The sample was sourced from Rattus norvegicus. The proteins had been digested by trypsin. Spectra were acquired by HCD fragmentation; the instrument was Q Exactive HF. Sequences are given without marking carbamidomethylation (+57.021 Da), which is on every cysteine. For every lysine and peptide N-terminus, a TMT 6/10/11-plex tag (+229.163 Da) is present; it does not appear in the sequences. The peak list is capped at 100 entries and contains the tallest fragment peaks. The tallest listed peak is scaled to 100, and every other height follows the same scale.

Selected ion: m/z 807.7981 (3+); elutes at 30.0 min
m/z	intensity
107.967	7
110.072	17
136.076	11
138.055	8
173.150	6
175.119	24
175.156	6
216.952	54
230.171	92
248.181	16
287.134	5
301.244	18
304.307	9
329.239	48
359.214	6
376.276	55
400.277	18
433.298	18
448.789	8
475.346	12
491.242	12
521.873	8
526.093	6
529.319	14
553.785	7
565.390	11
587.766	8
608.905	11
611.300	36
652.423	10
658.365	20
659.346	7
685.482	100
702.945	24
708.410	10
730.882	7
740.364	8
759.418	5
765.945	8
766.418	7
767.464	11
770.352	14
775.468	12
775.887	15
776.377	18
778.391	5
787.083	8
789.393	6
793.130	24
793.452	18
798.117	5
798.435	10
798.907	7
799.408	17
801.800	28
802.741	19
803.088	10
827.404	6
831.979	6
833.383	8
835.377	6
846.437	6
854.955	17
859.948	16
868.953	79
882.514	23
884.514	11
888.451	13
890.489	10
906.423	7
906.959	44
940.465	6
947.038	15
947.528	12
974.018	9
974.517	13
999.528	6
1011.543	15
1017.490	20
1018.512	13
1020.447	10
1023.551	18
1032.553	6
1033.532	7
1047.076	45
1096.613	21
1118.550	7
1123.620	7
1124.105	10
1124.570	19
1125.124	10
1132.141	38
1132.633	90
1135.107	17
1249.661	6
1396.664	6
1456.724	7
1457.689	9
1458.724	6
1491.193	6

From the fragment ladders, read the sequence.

The neutral mass calculated from the precursor m/z 807.7981 and charge 3+ is 2420.372 Da.

y-ion ladder, read starting at the C-terminus, from H2O plus a proton (19.018):
y1 376.276: +357.258 = K(+229.16)
y2 475.346: +99.070 = V
y4 685.482: +210.136 = perhaps L/I + P (order unknown)
From the last y ion to the intact peptide (MH+): 1735.90 = an unassigned stretch

Take a proton (1.007) as the start and read the b series from the N-terminus:
b1 329.239: +328.232 = V with the terminal +229.16
b2 400.277: +71.038 = A
b3 529.319: +129.042 = E
b4 658.365: +129.046 = E
b5 759.418: +101.053 = T
b6 888.451: +129.033 = E
b7 1017.490: +129.039 = E
b8 1118.550: +101.060 = T

The complement of y 685.482 lies 618.36 from b 1118.550: an unassigned stretch

Reading, N- to C-terminus: VAEETEET[618.36][210.136]VK (unresolved stretches are given as masses).

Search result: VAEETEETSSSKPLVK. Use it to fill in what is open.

Gap 618.36 -> SSSK(+229.16) (618.354)
Gap 210.136 -> PL (210.137)
The whole peptide comes to 2420.362 Da, against 2420.372 measured.

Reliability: 99%
Annotated peaks:
230.171,cleaved tag
301.244,a1
329.239,b1
376.276,y1
400.277,b2
475.346,y2
521.873,y5++
529.319,b3
565.390,y6++
608.905,y7++
652.423,y8++
658.365,b4
685.482,y4
702.945,y9++
759.418,b5
767.464,y10++
801.800,parent-H2O+++
831.979,y11++
859.948,b12-H2O++
868.953,b12++
882.514,y12++
888.451,b6
947.038,y13++
974.018,b14++
974.517,b14++ 13C
1011.543,y14++
1017.490,b7
1023.551,b15++
1047.076,y15++
1118.550,b8